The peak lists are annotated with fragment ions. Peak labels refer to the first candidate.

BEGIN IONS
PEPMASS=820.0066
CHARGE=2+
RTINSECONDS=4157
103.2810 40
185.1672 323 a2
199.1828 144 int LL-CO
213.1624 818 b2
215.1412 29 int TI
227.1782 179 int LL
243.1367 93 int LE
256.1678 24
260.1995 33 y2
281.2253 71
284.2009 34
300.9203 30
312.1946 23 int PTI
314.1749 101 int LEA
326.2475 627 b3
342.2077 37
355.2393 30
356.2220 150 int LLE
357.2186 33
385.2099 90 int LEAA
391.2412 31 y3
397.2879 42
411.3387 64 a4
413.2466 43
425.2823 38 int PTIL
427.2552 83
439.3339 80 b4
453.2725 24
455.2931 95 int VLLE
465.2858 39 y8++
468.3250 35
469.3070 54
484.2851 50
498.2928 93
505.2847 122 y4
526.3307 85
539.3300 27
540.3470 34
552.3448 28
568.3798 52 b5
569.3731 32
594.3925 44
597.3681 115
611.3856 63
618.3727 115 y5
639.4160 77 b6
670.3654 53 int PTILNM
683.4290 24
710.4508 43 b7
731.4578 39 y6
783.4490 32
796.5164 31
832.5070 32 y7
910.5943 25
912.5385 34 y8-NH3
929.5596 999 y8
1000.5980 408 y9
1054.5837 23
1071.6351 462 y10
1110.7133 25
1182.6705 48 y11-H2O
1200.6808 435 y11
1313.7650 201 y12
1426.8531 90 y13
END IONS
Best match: LVLLEAAPTILNMLK
Confidence in the match: firm, 99%
Elemental formula: C76H135N17O20S; Monoisotopic mass: 1637.9790 Da; Matched intensity: 83%; Neutral mass: 1637.999 Da

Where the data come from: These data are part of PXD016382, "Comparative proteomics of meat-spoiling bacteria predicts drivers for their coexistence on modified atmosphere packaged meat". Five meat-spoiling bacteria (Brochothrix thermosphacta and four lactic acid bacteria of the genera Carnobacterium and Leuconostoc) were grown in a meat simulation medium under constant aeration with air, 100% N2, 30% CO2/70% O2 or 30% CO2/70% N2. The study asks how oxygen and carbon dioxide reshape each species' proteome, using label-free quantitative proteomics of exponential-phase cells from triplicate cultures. Recorded for this sample: material: bacterial cells; medium: meat simulation medium; time: exponential growth phase. The digestion used trypsin. Acquired on Q Exactive HF-X with HCD.